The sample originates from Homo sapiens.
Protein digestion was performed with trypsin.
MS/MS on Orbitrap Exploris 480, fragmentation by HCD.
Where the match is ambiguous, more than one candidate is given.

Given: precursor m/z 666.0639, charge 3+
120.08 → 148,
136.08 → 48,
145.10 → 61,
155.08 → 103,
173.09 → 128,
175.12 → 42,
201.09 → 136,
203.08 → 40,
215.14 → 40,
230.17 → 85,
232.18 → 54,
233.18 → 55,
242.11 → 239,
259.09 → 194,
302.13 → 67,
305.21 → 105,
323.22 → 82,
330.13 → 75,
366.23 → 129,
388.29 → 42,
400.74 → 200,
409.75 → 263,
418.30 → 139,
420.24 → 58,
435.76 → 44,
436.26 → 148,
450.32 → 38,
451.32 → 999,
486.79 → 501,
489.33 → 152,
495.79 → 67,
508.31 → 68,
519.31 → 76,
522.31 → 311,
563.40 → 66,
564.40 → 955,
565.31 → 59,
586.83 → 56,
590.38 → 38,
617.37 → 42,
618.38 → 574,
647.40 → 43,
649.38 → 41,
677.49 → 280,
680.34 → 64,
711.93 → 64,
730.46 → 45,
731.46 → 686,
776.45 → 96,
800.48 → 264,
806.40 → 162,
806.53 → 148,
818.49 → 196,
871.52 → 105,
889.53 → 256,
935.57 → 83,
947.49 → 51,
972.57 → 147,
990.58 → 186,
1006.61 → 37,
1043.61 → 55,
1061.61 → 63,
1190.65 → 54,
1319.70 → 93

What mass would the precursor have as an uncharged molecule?
That works out to 1995.170 Da: (m/z − 1.00728) × 3.

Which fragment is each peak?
{"451.32": "y1 +K[TMTpro]", "564.40": "y2 +I", "677.49": "y3 +I", "806.53": "y4 +E", "935.57": "y5 +Q[Deamidated]", "1006.61": "y6 +A", "418.30": "b1 +[TMTpro]-I", "489.33": "b2 +A", "618.38": "b3 +E", "731.46": "b4 +L", "818.49": "b5 +S", "889.53": "b6 +A", "990.58": "b7 +T", "1061.61": "b8 +A", "1190.65": "b9 +Q[Deamidated]", "1319.70": "b10 +E", "800.48": "b5-H2O", "871.52": "b6-H2O", "972.57": "b7-H2O", "1043.61": "b8-H2O", "590.38": "a3", "145.10": "internal-AT-CO", "155.08": "internal-AT-H2O", "173.09": "internal-AT", "201.09": "internal-AE", "259.09": "internal-Q[Deamidated]E", "302.13": "internal-TAQ[Deamidated]", "330.13": "internal-AQ[Deamidated]E", "305.21": "intact tag"}

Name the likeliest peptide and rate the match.
[TMTpro]-IAELSATAQ[Deamidated]EIIK[TMTpro] (0.99)